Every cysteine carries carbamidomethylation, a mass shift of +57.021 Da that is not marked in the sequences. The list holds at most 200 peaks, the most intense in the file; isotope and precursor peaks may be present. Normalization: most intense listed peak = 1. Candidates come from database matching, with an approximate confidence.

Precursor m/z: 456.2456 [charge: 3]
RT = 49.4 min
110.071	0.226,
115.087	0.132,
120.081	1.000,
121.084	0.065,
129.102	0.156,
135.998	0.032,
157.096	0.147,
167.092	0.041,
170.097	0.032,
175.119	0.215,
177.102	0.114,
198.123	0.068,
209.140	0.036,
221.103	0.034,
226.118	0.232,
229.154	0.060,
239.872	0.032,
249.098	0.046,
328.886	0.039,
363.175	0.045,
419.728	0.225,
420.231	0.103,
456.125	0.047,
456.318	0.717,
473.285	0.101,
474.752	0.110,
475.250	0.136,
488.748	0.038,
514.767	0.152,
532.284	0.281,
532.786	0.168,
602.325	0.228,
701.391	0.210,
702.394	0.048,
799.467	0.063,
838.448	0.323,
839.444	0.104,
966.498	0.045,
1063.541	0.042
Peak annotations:
| m/z | ion |
|---|---|
| 175.119 | y1+ +R |
| 473.285 | y4+ +NAL |
| 602.325 | y5+ +E |
| 701.391 | y6+ +V |
| 838.448 | y7+ +H |
| 419.728 | y7++ |
| 966.498 | y8+ +Q |
| 532.284 | y9++ +P |
| 157.096 | b2+ +VG |
| 474.752 | y8-H2O++ |
| 475.250 | y8-NH3++ |
| 129.102 | a2+ |
| 198.123 | int(PQ-CO) |
| 226.118 | int(PQ) |
| 363.175 | int(PQH) |
| 110.071 | imm. H |
| 120.081 | imm. F |
| 121.084 | imm. F iso1 |
| 420.231 | y7++ iso1 |
| 532.786 | y9++ iso1 |
| 702.394 | y6+ iso1 |
| 839.444 | y7+ iso1 |
Plausible peptides:
#1 VGFPQHVENALR - 99%
PTMs: none; Molecular formula: C61H95N19O17; Error: -0.3 ppm; Share of listed intensity explained: 72%; Bond coverage: 8 of 11; Residues whose order the peaks leave open: V1-G2, N9-L11

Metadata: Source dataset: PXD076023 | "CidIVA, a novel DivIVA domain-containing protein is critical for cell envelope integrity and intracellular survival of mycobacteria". Experimental condition: organism: Mycobacterium smegmatis; material: cell lysate immunoprecipitate; treatment: anti-FLAG pull-down; time: 12 h growth. Peptides were produced with trypsin as the protease. Instrument: orbitrap (fragmentation by HCD).